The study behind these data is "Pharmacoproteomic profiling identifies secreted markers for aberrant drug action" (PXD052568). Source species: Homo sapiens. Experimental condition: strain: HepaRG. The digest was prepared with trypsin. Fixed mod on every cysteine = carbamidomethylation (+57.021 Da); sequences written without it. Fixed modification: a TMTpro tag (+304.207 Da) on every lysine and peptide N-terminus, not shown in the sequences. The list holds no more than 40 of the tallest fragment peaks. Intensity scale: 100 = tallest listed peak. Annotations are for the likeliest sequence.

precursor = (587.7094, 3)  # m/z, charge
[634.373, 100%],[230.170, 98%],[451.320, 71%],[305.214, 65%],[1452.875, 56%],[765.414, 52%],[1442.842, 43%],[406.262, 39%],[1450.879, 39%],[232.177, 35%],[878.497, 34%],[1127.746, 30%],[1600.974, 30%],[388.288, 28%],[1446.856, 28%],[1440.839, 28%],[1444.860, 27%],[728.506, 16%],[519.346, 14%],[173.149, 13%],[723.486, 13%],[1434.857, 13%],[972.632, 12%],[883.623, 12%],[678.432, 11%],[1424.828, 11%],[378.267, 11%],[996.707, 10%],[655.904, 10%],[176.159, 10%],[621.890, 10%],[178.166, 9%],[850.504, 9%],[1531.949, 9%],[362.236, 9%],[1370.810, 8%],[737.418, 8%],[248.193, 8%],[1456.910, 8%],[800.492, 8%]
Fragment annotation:
m/z 451.320: y1 +K
m/z 883.623: y2 +K
m/z 996.707: y3 +I
m/z 1127.746: y4 +M
m/z 621.890: y5++ +D
m/z 678.432: y6++ +L
m/z 406.262: b1 +T
m/z 519.346: b2 +L
m/z 634.373: b3 +D
m/z 765.414: b4 +M
m/z 878.497: b5 +I
m/z 655.904: b6++ +K
m/z 378.267: a1
m/z 737.418: a4
m/z 850.504: a5
m/z 305.214: whole tag
Possible peptides: {"TLDMIKK": 0.99}
Calculated mass: 1760.1052 Da | Bond coverage: 6 of 6 | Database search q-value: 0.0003 | Order not shown by the fragments: none